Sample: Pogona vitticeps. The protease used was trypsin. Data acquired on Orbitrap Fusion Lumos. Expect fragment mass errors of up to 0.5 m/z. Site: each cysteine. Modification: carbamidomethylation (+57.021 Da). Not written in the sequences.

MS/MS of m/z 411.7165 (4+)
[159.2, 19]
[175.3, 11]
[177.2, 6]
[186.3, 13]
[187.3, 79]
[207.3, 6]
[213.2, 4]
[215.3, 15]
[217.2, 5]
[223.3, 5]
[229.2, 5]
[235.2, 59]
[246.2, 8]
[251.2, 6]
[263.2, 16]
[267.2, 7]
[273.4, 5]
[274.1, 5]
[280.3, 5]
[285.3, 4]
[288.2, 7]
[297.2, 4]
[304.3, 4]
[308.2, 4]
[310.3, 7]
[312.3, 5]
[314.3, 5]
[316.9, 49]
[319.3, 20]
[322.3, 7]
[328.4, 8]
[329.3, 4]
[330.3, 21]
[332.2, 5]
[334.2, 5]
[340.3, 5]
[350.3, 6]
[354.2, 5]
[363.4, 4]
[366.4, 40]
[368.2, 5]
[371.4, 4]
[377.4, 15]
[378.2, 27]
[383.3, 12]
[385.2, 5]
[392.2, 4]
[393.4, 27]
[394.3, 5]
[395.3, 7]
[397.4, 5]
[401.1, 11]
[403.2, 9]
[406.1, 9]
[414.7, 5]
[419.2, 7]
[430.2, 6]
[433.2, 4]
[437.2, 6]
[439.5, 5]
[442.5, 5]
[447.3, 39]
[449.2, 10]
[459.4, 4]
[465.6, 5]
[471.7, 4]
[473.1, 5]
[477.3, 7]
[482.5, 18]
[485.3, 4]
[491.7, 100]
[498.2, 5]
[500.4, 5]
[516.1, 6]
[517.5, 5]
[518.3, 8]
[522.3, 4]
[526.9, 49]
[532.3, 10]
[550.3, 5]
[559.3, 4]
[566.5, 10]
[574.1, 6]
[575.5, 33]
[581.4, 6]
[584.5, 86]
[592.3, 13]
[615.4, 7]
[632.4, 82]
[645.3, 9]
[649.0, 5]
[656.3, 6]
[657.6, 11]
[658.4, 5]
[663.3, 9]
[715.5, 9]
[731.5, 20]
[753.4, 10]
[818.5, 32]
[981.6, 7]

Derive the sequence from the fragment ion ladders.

Neutral mass 1642.837 Da (precursor m/z 411.7165, 4+).

The y-ion series, read from the C-terminus, with a start of 19.018 (water plus a proton):
y1 175.3: +156.3 = R
y3 319.3: +144.0 = tentatively G + S, order unknown
y4 447.3: +128.0 = K/Q
y5 575.5: +128.2 = K/Q
y6 632.4: +56.9 = G
y7 731.5: +99.1 = V
y8 818.5: +87.0 = S
y9 981.6: +163.1 = Y
Mass difference, last y ion to MH+: 662.2 = an open gap

b ladder as read from the N-terminus, with a proton (1.007) as the base:
b? 330.3: +329.3 = an open gap
b? 477.3: +147.0 = F
b? 592.3: +115.0 = D

Between the cleavages of b 592.3 and y 981.6, by the precursor mass: 71.0 = A

The steps fix [329.3 Da]FDAYSVG(K/Q)(K/Q)[144.0 Da]R, where a mass stands for residues that they leave open.

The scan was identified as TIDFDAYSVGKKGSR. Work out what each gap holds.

TID accounts for the 329.3 gap (calc. 329.159).
GS accounts for the 144.0 gap (calc. 144.053).
The whole peptide comes to 1642.831 Da, against 1642.837 measured.

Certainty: firm
Fragment matches: 175.3 = y1, 187.3 = a2, 312.3 = b3-18, 316.9 = y6^2+, 319.3 = y3, 330.3 = b3, 366.4 = y7^2+, 447.3 = y4, 477.3 = b4, 482.5 = y9-18^2+, 491.7 = y9^2+, 526.9 = y10^2+, 575.5 = y5, 584.5 = y11^2+, 592.3 = b5, 615.4 = y6-17, 632.4 = y6, 645.3 = b6-18, 663.3 = b6 or b12^2+, 715.5 = y13^2+, 731.5 = y7, 818.5 = y8, 981.6 = y9